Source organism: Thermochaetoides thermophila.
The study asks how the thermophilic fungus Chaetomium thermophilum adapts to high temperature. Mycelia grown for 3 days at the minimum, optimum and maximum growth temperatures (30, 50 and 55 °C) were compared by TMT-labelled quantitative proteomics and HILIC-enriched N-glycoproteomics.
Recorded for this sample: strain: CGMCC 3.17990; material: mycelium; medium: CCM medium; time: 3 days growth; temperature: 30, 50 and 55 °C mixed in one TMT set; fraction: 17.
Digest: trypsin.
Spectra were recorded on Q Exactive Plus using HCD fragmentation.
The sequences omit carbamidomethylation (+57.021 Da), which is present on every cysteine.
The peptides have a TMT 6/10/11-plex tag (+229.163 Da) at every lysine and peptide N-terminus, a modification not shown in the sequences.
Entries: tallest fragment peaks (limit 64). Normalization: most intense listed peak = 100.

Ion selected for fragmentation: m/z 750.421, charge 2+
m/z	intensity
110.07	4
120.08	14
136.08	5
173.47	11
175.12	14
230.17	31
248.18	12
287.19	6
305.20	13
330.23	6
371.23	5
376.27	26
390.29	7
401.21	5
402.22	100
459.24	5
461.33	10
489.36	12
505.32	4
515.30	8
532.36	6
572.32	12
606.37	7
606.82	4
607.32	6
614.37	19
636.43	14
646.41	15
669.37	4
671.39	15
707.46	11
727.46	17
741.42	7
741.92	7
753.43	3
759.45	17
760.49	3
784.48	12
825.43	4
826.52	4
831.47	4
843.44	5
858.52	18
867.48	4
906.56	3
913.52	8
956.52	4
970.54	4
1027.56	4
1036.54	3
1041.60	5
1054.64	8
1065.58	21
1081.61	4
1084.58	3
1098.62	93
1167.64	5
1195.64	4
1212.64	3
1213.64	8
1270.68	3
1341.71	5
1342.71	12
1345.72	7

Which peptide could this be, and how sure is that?
* GN(deam)GPISSLANALR (confidence 0.99)

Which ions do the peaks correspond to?
175.12 (y1), 230.17 (cleaved tag), 287.19 (b1), 402.22 (b2), 459.24 (b3), 669.37 (b5), 741.42 (p-H2O 2+), 741.92 (p-H2O 2+ isotope), 825.43 (b7-H2O), 831.47 (y8), 843.44 (b7), 956.52 (b8), 1027.56 (b9), 1041.60 (y10), 1081.61 (y11-NH3), 1098.62 (y11), 1195.64 (y12-H2O), 1212.64 (b11), 1213.64 (y12)